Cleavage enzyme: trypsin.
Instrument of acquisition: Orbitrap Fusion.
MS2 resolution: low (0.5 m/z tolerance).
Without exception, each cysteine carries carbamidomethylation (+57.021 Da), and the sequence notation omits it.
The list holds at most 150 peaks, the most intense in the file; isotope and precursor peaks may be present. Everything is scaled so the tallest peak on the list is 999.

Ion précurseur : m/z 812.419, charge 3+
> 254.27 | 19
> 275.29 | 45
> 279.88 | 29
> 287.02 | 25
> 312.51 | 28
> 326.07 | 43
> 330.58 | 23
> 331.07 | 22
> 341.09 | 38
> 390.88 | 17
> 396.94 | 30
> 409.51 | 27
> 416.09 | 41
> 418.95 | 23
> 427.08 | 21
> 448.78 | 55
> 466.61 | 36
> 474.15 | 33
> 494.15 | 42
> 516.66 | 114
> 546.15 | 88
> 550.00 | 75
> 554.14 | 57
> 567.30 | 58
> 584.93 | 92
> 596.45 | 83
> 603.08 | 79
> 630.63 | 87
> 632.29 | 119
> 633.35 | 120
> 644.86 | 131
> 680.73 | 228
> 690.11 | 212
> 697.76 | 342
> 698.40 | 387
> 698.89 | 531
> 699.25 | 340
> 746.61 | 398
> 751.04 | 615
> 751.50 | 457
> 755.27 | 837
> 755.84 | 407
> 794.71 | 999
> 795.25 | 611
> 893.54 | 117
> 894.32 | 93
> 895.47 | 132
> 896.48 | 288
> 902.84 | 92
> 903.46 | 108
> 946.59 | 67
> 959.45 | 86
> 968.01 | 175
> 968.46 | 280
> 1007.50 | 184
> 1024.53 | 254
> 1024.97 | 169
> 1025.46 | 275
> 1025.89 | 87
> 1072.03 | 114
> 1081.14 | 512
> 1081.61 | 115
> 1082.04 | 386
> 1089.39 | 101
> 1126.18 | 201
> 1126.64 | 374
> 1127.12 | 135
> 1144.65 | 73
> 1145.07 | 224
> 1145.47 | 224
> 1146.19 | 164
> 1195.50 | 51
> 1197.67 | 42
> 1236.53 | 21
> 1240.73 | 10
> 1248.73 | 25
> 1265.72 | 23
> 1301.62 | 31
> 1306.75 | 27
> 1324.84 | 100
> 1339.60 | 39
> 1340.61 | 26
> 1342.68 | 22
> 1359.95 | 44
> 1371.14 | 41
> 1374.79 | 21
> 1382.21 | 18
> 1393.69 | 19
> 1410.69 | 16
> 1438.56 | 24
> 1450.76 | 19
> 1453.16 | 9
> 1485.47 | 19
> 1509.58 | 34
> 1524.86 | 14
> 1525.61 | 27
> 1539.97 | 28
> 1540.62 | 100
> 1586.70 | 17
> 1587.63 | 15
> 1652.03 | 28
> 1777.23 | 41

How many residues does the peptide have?
Residue count: 21.

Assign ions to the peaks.
y2 +KK = 275.29, y5 +EIL = 630.63, y7 +HQ = 895.47, y10 +ESE = 1240.73, y11 +V = 1339.60, y12 +A = 1410.69, y13 +E = 1539.97, y15++ +HK = 902.84, y19++ = 1126.18, y19+++ = 751.04, b8 = 896.48, b9 +E = 1025.46, b11 +AV = 1195.50, b12 +E = 1324.84, b14 +SE = 1540.62, b19++ = 1081.14, b20++ +K = 1145.07, b19-H2O++ = 1072.03, b9-H2O or y8-NH3 = 1007.50, y8 or b18++ = 1024.53, y11 isotope = 1340.61

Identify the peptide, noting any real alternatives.
LATTDEHKEAVESEHQEILKK [confident, 99%]

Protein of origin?
NAB domain-containing protein (At1g64330, A0A5S9WRX0), residues 141 to 161 (shared; other genes: 3).

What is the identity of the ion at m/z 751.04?
m/z 751.04: y19+++, the last 19 residues (TTDEHKEAVESEHQEILKK), charge 3+.